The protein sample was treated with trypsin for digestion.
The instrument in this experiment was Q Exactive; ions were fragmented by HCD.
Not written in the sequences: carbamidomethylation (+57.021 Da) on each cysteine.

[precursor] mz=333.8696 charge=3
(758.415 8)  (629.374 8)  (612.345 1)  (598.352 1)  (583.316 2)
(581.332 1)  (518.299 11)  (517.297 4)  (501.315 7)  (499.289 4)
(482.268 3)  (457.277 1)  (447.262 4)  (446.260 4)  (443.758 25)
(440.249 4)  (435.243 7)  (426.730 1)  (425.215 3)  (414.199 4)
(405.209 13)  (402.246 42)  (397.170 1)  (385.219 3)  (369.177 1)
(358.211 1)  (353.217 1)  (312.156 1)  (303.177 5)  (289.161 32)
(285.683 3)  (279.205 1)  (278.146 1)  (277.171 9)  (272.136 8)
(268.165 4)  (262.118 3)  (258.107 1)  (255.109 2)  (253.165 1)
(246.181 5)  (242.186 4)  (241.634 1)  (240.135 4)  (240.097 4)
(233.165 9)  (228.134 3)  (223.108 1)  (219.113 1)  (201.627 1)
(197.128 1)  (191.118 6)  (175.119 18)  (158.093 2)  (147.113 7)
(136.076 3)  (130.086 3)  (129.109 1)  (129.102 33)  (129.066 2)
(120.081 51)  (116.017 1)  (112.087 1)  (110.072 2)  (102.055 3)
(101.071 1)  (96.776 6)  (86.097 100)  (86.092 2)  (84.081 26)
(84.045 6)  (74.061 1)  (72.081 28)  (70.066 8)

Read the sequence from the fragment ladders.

Precursor m/z 333.8696 at 3+ works out to 998.587 Da neutral mass.

With water plus a proton (19.018) as the starting point, the y ladder from the C-terminus reads:
y1 175.119: +156.101 = R
y2 289.161: +114.042 = N
y3 402.246: +113.085 = L/I
y4 501.315: +99.069 = V
y5 629.374: +128.059 = Q
y6 758.415: +129.041 = E
End of the y ladder to MH+: 241.18 = possibly K + L/I (order not shown)

The b ladder begins at 1.007 (a proton) and is read from the N-terminus:
b2 242.186: +241.179 = possibly K + L/I (order not shown)
b4 499.289: +257.103 = possibly A + W, or C(+57.02) + P, or E + Q (order not shown)
b5 598.352: +99.063 = V
Interval from the last b ion to the full peptide (MH+ less H2O): 383.23 = residues not identified by this step

That gives {241.179}EQVLNR; these steps do not settle the rest. I and L are not distinguished.

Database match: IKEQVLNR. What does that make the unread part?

241.179: IK, 241.179 by calculation
Whole peptide: calculated 998.587 Da, measured 998.587.

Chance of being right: 99%
Ion assignments:
mz,ion
72.081,imm. V
84.045,imm. E-H2O
84.081,imm. K-NH3
86.097,imm. L/I
101.071,imm. Q
102.055,imm. E
112.087,imm. R-NH3
158.093,y1-NH3+
175.119,y1+
201.627,y3++
228.134,int QV
240.097,int EQ-H2O
241.634,b4-NH3++
242.186,b2+
258.107,int EQ
272.136,y2-NH3+
289.161,y2+
353.217,b3-H2O+
385.219,y3-NH3+
402.246,y3+
435.243,y7-NH3++
443.758,y7++
499.289,b4+
501.315,y4+
581.332,b5-NH3+
598.352,b5+
612.345,y5-NH3+
629.374,y5+
758.415,y6+